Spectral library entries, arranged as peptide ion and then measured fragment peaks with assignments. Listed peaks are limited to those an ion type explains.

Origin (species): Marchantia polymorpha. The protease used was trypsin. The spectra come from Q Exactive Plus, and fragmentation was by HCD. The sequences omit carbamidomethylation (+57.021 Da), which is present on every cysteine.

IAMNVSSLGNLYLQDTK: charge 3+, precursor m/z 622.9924
101.071 = 13 <Q immonium>
104.053 = 15 <M immonium>
129.102 = 18 <y(1)-18>
130.086 = 10 <y(1)-17>
136.075 = 61 <Y immonium>
147.113 = 18 <y(1)>
157.133 = 20 <a(2)>
172.071 = 10 <int. GN>
173.128 = 9 <int. SL-28>
185.128 = 22 <b(2)>
186.123 = 15 <int. NV-28>
200.138 = 16 <int. NL-28>
201.122 = 12 <int. SL>
214.117 = 9 <int. NV>
228.134 = 7 <int. NL>
242.148 = 12 <int. LQ>
246.090 = 15 <int. MN>
248.159 = 32 <y(2)>
249.158 = 17 <int. LY-28>
277.153 = 9 <int. LY>
285.154 = 9 <int. LGN>
317.125 = 10 <int. AMN>
363.187 = 20 <y(3)>
416.193 = 13 <int. AMNV>
473.236 = 8 <y(4)-18>
474.218 = 11 <y(4)-17>
491.245 = 29 <y(4)>
529.275 = 15 <b(5)>
604.328 = 69 <y(5)>
703.343 = 8 <b(7)>
767.390 = 100 <y(6)>
880.465 = 14 <y(7)>
987.481 = 10 <b(10)>
994.506 = 12 <y(8)>
1034.503 = 16 <y(9)-17>
1051.545 = 18 <y(9)>
Assignment confidence: confident

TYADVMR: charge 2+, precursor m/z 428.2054
136.076 = 31 <Y immonium>
158.091 = 5 <y(1)-17>
175.119 = 41 <y(1)>
237.123 = 100 <a(2)>
265.118 = 11 <b(2)>
286.138 = 5 <int. ADV>
289.133 = 6 <y(2)-17>
405.228 = 24 <y(3)>
520.255 = 16 <y(4)>
591.292 = 82 <y(5)>
754.352 = 9 <y(6)>
Assignment confidence: confident

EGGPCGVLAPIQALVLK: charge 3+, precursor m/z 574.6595
129.101 = 23 <y(1)-18>
147.112 = 22 <y(1)>
183.148 = 39 <int. PI-28>
211.143 = 33 <int. PI>
260.197 = 20 <y(2)>
282.181 = 14 <int. LAP>
313.185 = 14 <int. IQA>
339.201 = 42 <int. PIQ>
410.236 = 36 <int. APIQ>
441.292 = 81 <y(8)^2+>
523.318 = 18 <int. PIQAL>
540.183 = 29 <b(6)-18>
558.197 = 25 <b(6)>
622.385 = 19 <int. PIQALV>
639.252 = 35 <b(7)-18>
657.261 = 54 <b(7)>
671.436 = 54 <y(6)>
770.342 = 29 <b(8)>
784.524 = 29 <y(7)>
881.576 = 100 <y(8)>
Assignment confidence: confident

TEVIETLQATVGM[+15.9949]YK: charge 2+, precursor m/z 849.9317
101.071 = 11 <Q immonium>
129.102 = 27 <y(1)-18>
136.075 = 51 <Y immonium>
147.112 = 23 <y(1)>
185.165 = 16 <int. VI-28>
200.102 = 11 <int. QA>
201.123 = 10 <int. TV>
203.102 = 20 <a(2)>
213.086 = 16 <b(2)-18>
213.158 = 13 <int. VI>
215.139 = 18 <int. TL>
231.097 = 100 <b(2)>
242.150 = 21 <int. LQ>
243.133 = 14 <int. IE>
330.166 = 79 <b(3)>
443.250 = 17 <b(4)>
514.233 = 29 <y(4)>
714.349 = 23 <y(6)>
721.388 = 10 <y(7)-64>
785.383 = 33 <y(7)>
913.444 = 23 <y(8)>
1026.527 = 27 <y(9)>
1127.570 = 33 <y(10)>
1256.614 = 41 <y(11)>
Assignment confidence: confident